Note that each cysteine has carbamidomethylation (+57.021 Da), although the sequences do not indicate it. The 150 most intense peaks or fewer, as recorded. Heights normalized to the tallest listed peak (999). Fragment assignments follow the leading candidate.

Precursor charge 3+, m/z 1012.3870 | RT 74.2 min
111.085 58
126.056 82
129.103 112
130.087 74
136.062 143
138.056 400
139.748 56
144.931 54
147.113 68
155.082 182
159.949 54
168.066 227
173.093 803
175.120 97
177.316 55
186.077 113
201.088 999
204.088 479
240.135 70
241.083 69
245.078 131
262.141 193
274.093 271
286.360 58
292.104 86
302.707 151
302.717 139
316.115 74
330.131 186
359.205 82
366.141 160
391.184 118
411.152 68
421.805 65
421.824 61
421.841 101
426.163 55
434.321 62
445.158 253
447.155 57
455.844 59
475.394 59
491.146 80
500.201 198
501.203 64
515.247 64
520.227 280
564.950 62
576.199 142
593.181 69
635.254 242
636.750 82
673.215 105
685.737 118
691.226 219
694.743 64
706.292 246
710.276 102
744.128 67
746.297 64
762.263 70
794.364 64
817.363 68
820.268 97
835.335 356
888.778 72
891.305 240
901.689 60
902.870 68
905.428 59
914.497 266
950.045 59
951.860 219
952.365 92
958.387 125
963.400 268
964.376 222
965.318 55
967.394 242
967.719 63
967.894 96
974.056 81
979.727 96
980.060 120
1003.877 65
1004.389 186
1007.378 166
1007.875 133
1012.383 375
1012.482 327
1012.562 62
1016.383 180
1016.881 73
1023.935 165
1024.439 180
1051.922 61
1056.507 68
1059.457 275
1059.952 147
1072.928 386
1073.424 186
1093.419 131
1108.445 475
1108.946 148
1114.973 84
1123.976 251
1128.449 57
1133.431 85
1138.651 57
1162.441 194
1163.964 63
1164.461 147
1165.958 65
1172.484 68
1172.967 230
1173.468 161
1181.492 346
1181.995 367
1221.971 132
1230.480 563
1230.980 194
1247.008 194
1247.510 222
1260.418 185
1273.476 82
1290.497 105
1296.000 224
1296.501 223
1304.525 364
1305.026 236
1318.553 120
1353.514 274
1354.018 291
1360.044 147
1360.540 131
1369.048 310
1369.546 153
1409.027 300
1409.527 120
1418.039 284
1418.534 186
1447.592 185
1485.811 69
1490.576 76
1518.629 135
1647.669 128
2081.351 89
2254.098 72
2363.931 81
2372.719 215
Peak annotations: [(147.113, "y1"), (262.141, "y2"), (391.184, "y3"), (520.227, "y4"), (635.254, "y5"), (706.292, "y6"), (835.335, "y7"), (964.376, "y8"), (1093.419, "y9"), (1260.418, "y10"), (694.743, "y11²⁺"), (951.860, "y16²⁺"), (1016.383, "y17²⁺"), (1072.928, "y18²⁺"), (1108.445, "y19²⁺"), (1172.967, "y20²⁺"), (1230.480, "y21²⁺"), (1296.000, "y22²⁺"), (1353.514, "y23²⁺"), (1418.039, "y24²⁺"), (201.088, "b2"), (330.131, "b3"), (445.158, "b4"), (576.199, "b5"), (691.226, "b6"), (820.268, "b7"), (891.305, "b8"), (1004.389, "b9"), (1133.431, "b10"), (1318.553, "b12"), (1447.592, "b13"), (1518.629, "b14"), (1647.669, "b15"), (129.103, "y1-H2O"), (130.087, "y1-NH3"), (1162.441, "y10-H3PO4"), (1290.497, "y11-H3PO4"), (685.737, "y11-H2O²⁺"), (710.276, "y12-H3PO4²⁺"), (1490.576, "y13-H3PO4"), (902.870, "y16-H3PO4²⁺"), (967.394, "y17-H3PO4²⁺"), (1007.378, "y17-H2O²⁺"), (1023.935, "y18-H3PO4²⁺"), (1059.457, "y19-H3PO4²⁺"), (1123.976, "y20-H3PO4²⁺"), (1163.964, "y20-H2O²⁺"), (1164.461, "y20-NH3²⁺"), (1181.492, "y21-H3PO4²⁺"), (1221.971, "y21-NH3²⁺"), (1247.008, "y22-H3PO4²⁺"), (1304.525, "y23-H3PO4²⁺"), (1369.048, "y24-H3PO4²⁺"), (1409.027, "y24-H2O²⁺"), (673.215, "b6-H2O"), (1051.922, "b19-H3PO4²⁺"), (173.093, "a2"), (979.727, "precursor-H3PO4³⁺"), (1012.383, "precursor³⁺"), (245.078, "ED internal"), (316.115, "DEA internal"), (447.155, "MDEA internal"), (491.146, "EDMD internal"), (952.365, "y16²⁺+i"), (967.894, "y17-H3PO4²⁺+i"), (980.060, "precursor-H3PO4³⁺+i"), (1007.875, "y17-H2O²⁺+i"), (1016.881, "y17²⁺+i"), (1024.439, "y18-H3PO4²⁺+i"), (1059.952, "y19-H3PO4²⁺+i"), (1073.424, "y18²⁺+i"), (1108.946, "y19²⁺+i"), (1173.468, "y20²⁺+i"), (1181.995, "y21-H3PO4²⁺+i"), (1230.980, "y21²⁺+i"), (1247.510, "y22-H3PO4²⁺+i"), (1296.501, "y22²⁺+i"), (1305.026, "y23-H3PO4²⁺+i"), (1354.018, "y23²⁺+i"), (1369.546, "y24-H3PO4²⁺+i"), (1409.527, "y24-H2O²⁺+i"), (1418.534, "y24²⁺+i")]
Best candidate: AEEDMDEAIEKGEAEQS(+79.97)EEEADEEDK
Confidence: 0.99
Monoisotopic mass: 3034.1282 Da
Intensity explained: 70%
Taxon: Homo sapiens
Observed mass: 3034.139 Da

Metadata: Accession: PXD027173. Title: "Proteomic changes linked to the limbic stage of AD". The sample analysed here came from Homo sapiens. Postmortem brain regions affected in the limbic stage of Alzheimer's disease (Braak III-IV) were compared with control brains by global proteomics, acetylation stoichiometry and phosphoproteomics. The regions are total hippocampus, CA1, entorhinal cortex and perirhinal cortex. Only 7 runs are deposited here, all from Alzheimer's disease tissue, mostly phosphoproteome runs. Sample conditions: material: brain tissue, perirhinal cortex; clinical group: Alzheimer's disease (Braak stage III-IV); extract: Fe(III)-IMAC phosphopeptide enrichment. Digestion: trypsin. The instrument was Q Exactive HF, and the fragmentation method was HCD.